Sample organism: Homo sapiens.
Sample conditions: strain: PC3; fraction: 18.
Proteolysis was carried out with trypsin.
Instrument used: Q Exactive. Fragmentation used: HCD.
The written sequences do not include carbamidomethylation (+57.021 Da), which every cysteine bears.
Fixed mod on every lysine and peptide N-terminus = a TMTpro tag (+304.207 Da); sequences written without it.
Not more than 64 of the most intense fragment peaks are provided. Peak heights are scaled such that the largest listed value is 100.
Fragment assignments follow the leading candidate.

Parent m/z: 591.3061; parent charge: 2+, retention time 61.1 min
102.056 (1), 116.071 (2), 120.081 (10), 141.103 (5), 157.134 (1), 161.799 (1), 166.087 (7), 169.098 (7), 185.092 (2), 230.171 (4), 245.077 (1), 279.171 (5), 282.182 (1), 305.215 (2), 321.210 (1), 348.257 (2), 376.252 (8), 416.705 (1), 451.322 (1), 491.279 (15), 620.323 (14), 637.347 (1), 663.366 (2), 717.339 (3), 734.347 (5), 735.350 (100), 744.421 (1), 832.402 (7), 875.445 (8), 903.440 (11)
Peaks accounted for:
| m/z | ion |
|---|---|
| 166.087 | y1 +F |
| 279.171 | y2 +L |
| 376.252 | b1 +A |
| 491.279 | b2 +D |
| 620.323 | b3 +E |
| 735.350 | b4 +D |
| 832.402 | b5 +P |
| 903.440 | b6 +A |
| 717.339 | b4-H2O |
| 348.257 | a1 |
| 875.445 | a6 |
| 141.103 | int. PA-CO |
| 169.098 | int. PA |
| 245.077 | int. DE |
| 282.182 | int. PAL |
| 102.056 | E immonium |
| 120.081 | F immonium |
| 305.215 | whole tag |
Top candidate: ADEDPALF
Conf.: 99%
Bonds covered: 7 of 7
Species: Homo sapiens
Neutral mass: 1180.598 Da